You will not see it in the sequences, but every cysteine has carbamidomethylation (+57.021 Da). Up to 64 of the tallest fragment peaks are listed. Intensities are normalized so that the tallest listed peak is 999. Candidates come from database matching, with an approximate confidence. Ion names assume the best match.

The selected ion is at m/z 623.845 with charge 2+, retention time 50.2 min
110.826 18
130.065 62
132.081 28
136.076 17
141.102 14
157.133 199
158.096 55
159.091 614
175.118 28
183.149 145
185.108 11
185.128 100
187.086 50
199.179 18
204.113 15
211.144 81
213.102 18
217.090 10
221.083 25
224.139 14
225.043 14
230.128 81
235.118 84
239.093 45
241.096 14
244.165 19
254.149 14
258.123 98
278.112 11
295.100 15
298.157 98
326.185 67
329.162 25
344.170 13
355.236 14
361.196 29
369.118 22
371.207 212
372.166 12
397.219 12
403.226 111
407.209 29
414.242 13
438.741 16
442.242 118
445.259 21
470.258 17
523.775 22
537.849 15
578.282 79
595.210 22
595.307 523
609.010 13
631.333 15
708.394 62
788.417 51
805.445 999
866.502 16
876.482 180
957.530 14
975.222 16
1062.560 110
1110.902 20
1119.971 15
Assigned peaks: y6+ (805.445) | imm W (159.091) | y4+ (595.307) | b3+ (371.207) | a2+ (157.133) | y7+ (876.482) | int PL-CO (183.149) | b4+ (442.242) | y6++ (403.226) | y8+ (1062.560) | b2+ (185.128) | int WA (258.123) | int PH (235.118) | int PL (211.144) | int WA-CO (230.128) | y4-NH3+ (578.282) | y5+ (708.394) | y6-NH3+ (788.417) | y2+ (361.196) | y1+ (175.118) | y7++ (438.741) | int PLPHW (631.333) | y2-NH3+ (344.170)
What it could be:
1. AIWAPLPHWR (secure)
Protein match: Putative uncharacterized protein CDRT15P3 (CDRT15P3, P0DPF6)
Protein positions: 129-138
Protein's organism: Homo sapiens
Order taken from the database: A1-I2, P7-H8

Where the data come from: Sample species: Homo sapiens. Peptides were fragmented with HCD.